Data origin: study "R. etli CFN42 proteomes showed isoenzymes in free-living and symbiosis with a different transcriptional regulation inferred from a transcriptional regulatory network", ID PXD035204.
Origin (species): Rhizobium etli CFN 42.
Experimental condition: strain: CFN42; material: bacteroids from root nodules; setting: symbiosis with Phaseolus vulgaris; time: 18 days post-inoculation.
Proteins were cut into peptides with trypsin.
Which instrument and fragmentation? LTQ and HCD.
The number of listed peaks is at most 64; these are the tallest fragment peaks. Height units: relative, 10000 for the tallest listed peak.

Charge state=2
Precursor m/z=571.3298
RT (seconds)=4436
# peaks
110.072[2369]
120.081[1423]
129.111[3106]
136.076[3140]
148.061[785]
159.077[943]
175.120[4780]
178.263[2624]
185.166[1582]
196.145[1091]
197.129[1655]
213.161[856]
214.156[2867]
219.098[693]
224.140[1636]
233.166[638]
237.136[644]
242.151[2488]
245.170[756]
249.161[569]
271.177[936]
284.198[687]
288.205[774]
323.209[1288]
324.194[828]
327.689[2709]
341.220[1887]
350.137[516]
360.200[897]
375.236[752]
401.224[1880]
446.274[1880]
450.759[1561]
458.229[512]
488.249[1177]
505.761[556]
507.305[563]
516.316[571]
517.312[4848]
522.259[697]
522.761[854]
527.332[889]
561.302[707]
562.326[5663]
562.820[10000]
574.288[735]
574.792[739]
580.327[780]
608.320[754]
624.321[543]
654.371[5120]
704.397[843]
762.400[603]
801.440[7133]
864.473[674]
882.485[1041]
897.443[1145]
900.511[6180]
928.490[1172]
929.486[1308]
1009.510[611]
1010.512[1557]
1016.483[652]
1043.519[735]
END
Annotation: [(175.12, "y1"), (288.21, "y2"), (375.24, "y3"), (446.27, "y4"), (517.31, "y5"), (654.37, "y6"), (327.69, "y6++"), (801.44, "y7"), (401.22, "y7++"), (900.51, "y8"), (450.76, "y8++"), (507.31, "y9++"), (242.15, "b2"), (341.22, "b3"), (271.18, "y2-NH3"), (224.14, "b2-H2O"), (323.21, "b3-H2O"), (324.19, "b3-NH3"), (608.32, "b5-NH3"), (214.16, "a2"), (562.33, "prec-H2O++"), (562.82, "prec-NH3++"), (159.08, "internal-AS"), (185.17, "internal-LV-CO"), (213.16, "internal-LV"), (110.07, "Imm-H"), (120.08, "Imm-F")]
Suggested sequence: QLVFHAASLR
Est. probability: 0.99
Elemental formula: C52H84N16O13; Error: +4.1 ppm; Explained intensity: 67%; Backbone bonds with an ion: 9 of 9; Protein's organism: Rhizobium etli; Order not fixed by the main ion series: none